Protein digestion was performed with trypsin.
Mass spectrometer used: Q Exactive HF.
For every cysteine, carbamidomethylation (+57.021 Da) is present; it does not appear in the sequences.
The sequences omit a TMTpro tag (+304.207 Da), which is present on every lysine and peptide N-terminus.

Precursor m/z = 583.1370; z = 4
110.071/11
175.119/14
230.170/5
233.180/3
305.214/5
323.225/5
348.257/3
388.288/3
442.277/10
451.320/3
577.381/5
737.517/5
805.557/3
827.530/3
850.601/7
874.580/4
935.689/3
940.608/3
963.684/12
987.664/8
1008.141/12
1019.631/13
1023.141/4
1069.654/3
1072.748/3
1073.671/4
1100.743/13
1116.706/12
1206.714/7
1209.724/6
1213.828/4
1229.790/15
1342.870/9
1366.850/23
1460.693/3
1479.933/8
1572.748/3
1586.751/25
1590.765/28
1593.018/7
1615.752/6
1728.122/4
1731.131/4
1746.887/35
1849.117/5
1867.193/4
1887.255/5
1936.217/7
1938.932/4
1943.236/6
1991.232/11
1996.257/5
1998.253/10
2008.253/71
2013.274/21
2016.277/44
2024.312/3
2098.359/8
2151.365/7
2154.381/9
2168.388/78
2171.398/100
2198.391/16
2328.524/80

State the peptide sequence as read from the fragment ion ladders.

Precursor at m/z 583.1370 and 4+, hence neutral mass 2328.519 Da.

y ladder (C-terminus first), start = water + proton (19.018):
y1 175.119: +156.101 = R
y 442.277: +267.158 = a gap, left open
y 874.580: +432.303 = K(+304.21)
y 987.664: +113.084 = L/I
y 1116.706: +129.042 = E
y 1229.790: +113.084 = L/I
y 1366.850: +137.060 = H
y 1479.933: +113.083 = L/I
y 1593.018: +113.085 = L/I
Spacing between the final y ion and MH+: 736.51 = K(+304.21) with the terminal +304.21

From the N-terminus, the b series, with one proton (1.007) as its origin:
b1 737.517: +736.510 = K(+304.21) with the terminal +304.21
b2 850.601: +113.084 = L/I
b3 963.684: +113.083 = L/I
b4 1100.743: +137.059 = H
b5 1213.828: +113.085 = L/I
b6 1342.870: +129.042 = E

Partial sequence: KLLHLELK(267.158 Da)R. L = Leu or Ile.

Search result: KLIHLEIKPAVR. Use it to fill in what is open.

Gap 267.158 -> PAV (267.158)
Its calculated mass is 2328.519 Da, and the precursor gives 2328.519.

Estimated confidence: 0.99
Fragment annotation: 110.071: immonium H, 175.119: y1, 305.214: cleaved tag, 442.277: y4, 737.517: b1, 850.601: b2, 874.580: y5, 935.689: a3, 963.684: b3, 987.664: y6, 1072.748: a4, 1100.743: b4, 1116.706: y7, 1213.828: b5, 1229.790: y8, 1342.870: b6, 1366.850: y9, 1479.933: y10, 1593.018: y11